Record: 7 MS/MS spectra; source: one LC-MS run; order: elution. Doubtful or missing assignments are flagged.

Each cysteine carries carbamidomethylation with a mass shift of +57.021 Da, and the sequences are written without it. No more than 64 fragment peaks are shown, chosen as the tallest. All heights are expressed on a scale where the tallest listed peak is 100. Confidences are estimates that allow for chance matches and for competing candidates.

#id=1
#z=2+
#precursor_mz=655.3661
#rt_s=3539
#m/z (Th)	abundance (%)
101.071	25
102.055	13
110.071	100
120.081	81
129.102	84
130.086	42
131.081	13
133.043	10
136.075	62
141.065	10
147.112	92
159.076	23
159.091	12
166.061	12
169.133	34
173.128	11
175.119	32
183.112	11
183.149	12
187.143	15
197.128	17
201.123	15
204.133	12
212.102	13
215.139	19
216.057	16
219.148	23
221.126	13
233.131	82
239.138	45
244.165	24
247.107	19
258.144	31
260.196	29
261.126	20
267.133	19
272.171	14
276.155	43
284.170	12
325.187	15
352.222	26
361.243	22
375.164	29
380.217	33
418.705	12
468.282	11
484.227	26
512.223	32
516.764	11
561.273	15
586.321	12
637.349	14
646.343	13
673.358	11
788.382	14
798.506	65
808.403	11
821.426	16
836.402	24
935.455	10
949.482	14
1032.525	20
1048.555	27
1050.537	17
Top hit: (+26)-YGQHPNIITLK, probability 0.80
Measured neutral mass: 1308.718 Da
Marked peaks:
- 110.071: immonium H
- 147.112: y1
- 129.102: y1-H2O
- 798.506: y7
- 136.075: immonium Y
- 130.086: y1-NH3
- 512.223: b4
- 375.164: b3
- 260.196: y2
- 484.227: a4
- 101.071: immonium Q
- 836.402: b7
- 361.243: y3
- 1032.525: b9-H2O
- 247.107: b2
- 1050.537: b9
- 325.187: int(PNI)
- 949.482: b8
- 418.705: b7++
- 468.282: y8++
- 516.764: b9-H2O++
- 808.403: a7

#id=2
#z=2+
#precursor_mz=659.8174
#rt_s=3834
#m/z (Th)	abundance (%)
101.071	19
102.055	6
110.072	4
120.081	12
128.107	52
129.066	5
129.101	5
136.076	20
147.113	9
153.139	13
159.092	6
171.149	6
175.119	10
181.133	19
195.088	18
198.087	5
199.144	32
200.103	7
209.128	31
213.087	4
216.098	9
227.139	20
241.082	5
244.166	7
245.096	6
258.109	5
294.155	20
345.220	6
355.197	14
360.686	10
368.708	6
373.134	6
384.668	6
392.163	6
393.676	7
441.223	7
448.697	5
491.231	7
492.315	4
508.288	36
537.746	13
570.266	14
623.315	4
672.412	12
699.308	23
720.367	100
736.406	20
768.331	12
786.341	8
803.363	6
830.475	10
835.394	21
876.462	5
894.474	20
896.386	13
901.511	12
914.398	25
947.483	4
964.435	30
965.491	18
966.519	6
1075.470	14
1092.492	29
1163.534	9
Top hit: (ac)-LAQEDPDYGLR, probability 0.85
Elemental formula: C57H87N15O21 | Theoretical neutral mass: 1317.6201 Da | Precursor mass error: +0.1 ppm | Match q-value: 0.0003 | Measured neutral mass: 1317.620 Da
Marked peaks:
- 720.367: y6
- 128.107: a1
- 508.288: y4
- 199.144: a2
- 209.128: b2-H2O
- 964.435: y8
- 1092.492: y9
- 835.394: y7
- 227.139: b2
- 136.076: immonium Y
- 101.071: immonium Q
- 355.197: b3
- 1075.470: y9-NH3
- 537.746: y9-H2O++
- 175.119: y1
- 360.686: y6++
- 1163.534: y10
- 200.103: int(AQ)
- 102.055: immonium E
- 373.134: int(QED)
- 258.109: int(QE)
- 623.315: y5
- 213.087: int(DP)

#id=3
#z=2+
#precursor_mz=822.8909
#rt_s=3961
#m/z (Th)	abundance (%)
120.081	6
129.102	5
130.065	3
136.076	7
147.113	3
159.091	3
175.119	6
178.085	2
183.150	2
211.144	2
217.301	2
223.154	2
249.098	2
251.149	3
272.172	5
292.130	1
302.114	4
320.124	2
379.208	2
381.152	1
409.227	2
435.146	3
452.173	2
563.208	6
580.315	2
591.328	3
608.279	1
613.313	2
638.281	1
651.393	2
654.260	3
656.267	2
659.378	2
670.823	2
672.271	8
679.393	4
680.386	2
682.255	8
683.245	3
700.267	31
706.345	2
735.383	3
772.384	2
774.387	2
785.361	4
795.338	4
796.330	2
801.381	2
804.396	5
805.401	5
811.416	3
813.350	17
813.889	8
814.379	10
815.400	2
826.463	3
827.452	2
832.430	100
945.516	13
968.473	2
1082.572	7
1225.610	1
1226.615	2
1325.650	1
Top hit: (ac)-YNDQHIPGSPFTAR, probability 0.85
Elemental formula: C73H105N21O23 | Theoretical neutral mass: 1643.7692 Da | Precursor mass error: -1.2 ppm | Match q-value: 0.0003 | Measured neutral mass: 1643.767 Da
Marked peaks:
- 832.430: y8
- 700.267: b5
- 813.350: b6
- 945.516: y9
- 814.379: prec-NH3++
- 813.889: prec-H2O++
- 682.255: b5-H2O
- 672.271: a5
- 136.076: immonium Y
- 1082.572: y10
- 563.208: b4
- 175.119: y1
- 120.081: immonium F
- 795.338: b6-H2O
- 785.361: a6
- 302.114: b2-H2O
- 683.245: b5-NH3
- 591.328: y5
- 735.383: y7
- 435.146: b3
- 251.149: int(HI)
- 178.085: a1
- 796.330: b6-NH3
- 815.400: y8-NH3
- 223.154: int(HI-CO)
- 183.150: int(IP-CO)
- 320.124: b2
- 379.208: int(QHI)
- 211.144: int(IP)
- 381.152: int(DQH)
- 292.130: a2
- 1325.650: y12

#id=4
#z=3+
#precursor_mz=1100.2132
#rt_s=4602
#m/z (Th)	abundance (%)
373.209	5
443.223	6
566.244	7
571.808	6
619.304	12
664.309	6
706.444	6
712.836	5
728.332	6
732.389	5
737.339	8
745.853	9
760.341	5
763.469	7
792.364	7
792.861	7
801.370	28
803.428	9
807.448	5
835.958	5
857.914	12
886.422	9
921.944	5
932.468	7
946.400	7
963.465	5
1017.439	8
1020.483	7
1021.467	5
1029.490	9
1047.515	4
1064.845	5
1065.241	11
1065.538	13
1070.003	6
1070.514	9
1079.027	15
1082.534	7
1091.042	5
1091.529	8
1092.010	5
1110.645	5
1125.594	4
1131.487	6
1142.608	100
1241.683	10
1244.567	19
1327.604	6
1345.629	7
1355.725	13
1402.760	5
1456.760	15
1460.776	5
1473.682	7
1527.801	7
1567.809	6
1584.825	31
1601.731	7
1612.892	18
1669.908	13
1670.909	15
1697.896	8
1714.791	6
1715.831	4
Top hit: (ac)-HTHVQDGEAGGITQQIGATNVPLEAINEQTK, probability 0.65
Measured neutral mass: 3297.618 Da
Marked peaks:
- 1142.608: y10
- 1584.825: y15
- 801.370: b15++
- 1244.567: b12
- 1079.027: b21++
- 1456.760: y13
- 1355.725: y12
- 857.914: b16++
- 619.304: y5
- 1241.683: y11
- 803.428: y7
- 886.422: b17++
- 1029.490: b20++
- 1070.514: b21-NH3++
- 1697.896: y16
- 737.339: b14++
- 1017.439: b9
- 792.861: b15-NH3++
- 1601.731: b15
- 566.244: b11++
- 1527.801: y14
- 932.468: y8
- 946.400: b8
- 792.364: b15-H2O++
- 1473.682: b14
- 1345.629: b13
- 1020.483: b20-H2O++
- 1714.791: b16
- 1131.487: b11
- 728.332: b14-H2O++
- 1070.003: b21-H2O++
- 571.808: y10++
- 664.309: b13-H2O++
- 1567.809: y15-NH3
- 1327.604: b13-H2O
- 732.389: y6
- 760.341: b6
- 963.465: b19-H2O++
- 921.944: b18++
- 1125.594: y10-NH3

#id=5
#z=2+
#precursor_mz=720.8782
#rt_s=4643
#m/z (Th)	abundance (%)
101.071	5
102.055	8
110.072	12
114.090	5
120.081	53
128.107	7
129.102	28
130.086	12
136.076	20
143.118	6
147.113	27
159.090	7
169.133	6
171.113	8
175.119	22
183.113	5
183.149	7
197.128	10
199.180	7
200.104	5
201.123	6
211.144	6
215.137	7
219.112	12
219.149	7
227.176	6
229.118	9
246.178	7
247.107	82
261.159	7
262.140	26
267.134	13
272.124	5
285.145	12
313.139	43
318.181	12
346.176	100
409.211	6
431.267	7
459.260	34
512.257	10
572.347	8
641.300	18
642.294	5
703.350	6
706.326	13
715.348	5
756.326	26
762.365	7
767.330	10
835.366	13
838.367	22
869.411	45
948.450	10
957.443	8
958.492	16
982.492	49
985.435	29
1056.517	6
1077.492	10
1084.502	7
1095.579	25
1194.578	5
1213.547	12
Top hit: (+26)-YGVIILDEAHER, probability 0.85
Theoretical neutral mass: 1439.7409 Da | Precursor mass error: +0.7 ppm | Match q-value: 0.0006 | Measured neutral mass: 1439.742 Da
Marked peaks:
- 346.176: b3
- 247.107: b2
- 982.492: y8
- 869.411: y7
- 459.260: b4
- 756.326: y6
- 1095.579: y9
- 175.119: y1
- 136.076: immonium Y
- 641.300: y5
- 318.181: a3
- 219.112: a2
- 110.072: immonium H
- 512.257: y4
- 229.118: int(LD)
- 102.055: immonium E
- 572.347: b5
- 431.267: a4
- 199.180: int(II-CO)
- 227.176: int(II)
- 201.123: int(LD-CO)

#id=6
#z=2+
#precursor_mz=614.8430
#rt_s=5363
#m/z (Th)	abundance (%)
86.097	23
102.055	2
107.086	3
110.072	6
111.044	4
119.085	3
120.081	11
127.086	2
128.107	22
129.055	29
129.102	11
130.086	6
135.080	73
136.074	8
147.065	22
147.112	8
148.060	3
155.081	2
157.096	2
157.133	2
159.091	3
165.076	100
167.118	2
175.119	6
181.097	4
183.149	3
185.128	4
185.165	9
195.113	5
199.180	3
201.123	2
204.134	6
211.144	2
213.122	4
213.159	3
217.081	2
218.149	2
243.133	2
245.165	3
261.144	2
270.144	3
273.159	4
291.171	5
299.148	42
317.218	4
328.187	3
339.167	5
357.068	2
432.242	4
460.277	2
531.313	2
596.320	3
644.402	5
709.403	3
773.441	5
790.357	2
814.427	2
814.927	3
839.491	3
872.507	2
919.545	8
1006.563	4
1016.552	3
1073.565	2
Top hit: (ac)-LGGSVELVDIGK, probability 0.75
Measured neutral mass: 1227.671 Da
Marked peaks:
- 86.097: immonium L/I
- 128.107: a1
- 129.102: y1-H2O
- 147.112: y1
- 204.134: y2
- 130.086: y1-NH3
- 339.167: b4-H2O
- 773.441: y7
- 644.402: y6
- 195.113: b2-H2O
- 432.242: y4
- 317.218: y3
- 185.128: a2
- 213.122: b2
- 1016.552: y10
- 270.144: b3
- 328.187: int(LVD)
- 872.507: y8
- 102.055: immonium E
- 531.313: y5

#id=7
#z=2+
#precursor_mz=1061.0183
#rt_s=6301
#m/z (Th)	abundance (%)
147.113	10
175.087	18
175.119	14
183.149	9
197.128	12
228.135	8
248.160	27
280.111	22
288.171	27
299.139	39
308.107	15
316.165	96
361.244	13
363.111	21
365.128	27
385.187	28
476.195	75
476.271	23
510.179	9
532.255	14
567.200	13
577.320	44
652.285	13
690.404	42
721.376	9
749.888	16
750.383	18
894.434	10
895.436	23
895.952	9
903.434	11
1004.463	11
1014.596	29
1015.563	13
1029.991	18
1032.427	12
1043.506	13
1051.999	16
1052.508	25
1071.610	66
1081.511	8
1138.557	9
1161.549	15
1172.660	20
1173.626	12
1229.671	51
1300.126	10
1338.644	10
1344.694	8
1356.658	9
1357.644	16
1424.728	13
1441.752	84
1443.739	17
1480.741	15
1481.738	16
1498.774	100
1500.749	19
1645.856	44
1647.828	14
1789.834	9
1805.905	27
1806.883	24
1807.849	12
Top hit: IW(ox)CFGPDGTGPNILTDITK, probability 0.90
Elemental formula: C95H145N23O30S | Theoretical neutral mass: 2120.0248 Da | Precursor mass error: -1.3 ppm | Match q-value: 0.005 | Measured neutral mass: 2120.022 Da
Marked peaks:
- 1498.774: y15
- 316.165: b2
- 1441.752: y14
- 476.195: b3
- 1071.610: y10
- 1229.671: y12
- 577.320: y5
- 1645.856: y16
- 690.404: y6
- 1014.596: y9
- 248.160: y2
- 365.128: int(CFG)
- 288.171: a2
- 1052.508: prec-NH3++
- 476.271: y4
- 280.111: int(CF-CO)
- 363.111: int(W(ox)C)
- 1172.660: y11
- 1481.738: y15-NH3
- 1051.999: prec-H2O++
- 749.888: y15++
- 1480.741: y15-H2O
- 308.107: int(CF)
- 1424.728: y14-NH3
- 361.244: y3
- 567.200: int(W(ox)CFG)
- 1032.427: b9-H2O
- 1004.463: y18++
- 903.434: y17++
- 147.113: y1
- 894.434: y17-H2O++
- 510.179: int(W(ox)CF)
- 721.376: y14++
- 1344.694: y13
- 228.135: int(NI)

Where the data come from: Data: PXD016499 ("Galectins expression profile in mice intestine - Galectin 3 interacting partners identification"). Organism of origin: Mus musculus. The sample: strain: C57BL/6; material: jejunum enterocytes. Digestion: trypsin. Acquired with HCD fragmentation.